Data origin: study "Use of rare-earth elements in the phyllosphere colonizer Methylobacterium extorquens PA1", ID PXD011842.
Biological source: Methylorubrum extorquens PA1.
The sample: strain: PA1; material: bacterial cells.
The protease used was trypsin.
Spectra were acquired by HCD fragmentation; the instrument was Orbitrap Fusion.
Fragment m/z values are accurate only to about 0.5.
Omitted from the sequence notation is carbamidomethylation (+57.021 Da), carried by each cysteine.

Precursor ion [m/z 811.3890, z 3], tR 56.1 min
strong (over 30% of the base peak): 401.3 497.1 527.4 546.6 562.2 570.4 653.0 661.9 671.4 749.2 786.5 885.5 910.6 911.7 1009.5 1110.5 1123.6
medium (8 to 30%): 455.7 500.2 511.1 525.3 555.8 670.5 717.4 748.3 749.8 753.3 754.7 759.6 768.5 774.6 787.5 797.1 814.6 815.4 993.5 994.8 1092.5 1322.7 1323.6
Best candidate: (+43.01)-MDDHKPIETPDGPAVDTPGIGAR
How sure: 30%
Close rivals: MDDHK(+43.01)PIETPDGPAVDTPGIGAR (confidence 5%)
The doubt is over which residue is modified.
Observed mass: 2431.145 Da
Fragment annotation for the first candidate:
m/z 527.4: y11++
m/z 555.8: y12++ or b9++
m/z 570.4: y6
m/z 653.0: b11-H2O++ or y14-H2O++
m/z 661.9: y14++ or b11++
m/z 671.4: y7
m/z 753.3: b22+++ or y22+++
m/z 774.6: b14++
m/z 786.5: y8
m/z 787.5: y8 isotope
m/z 885.5: y9
m/z 1009.5: b8
m/z 1092.5: b9-H2O
m/z 1110.5: b9 or y12
m/z 1322.7: y14 or b11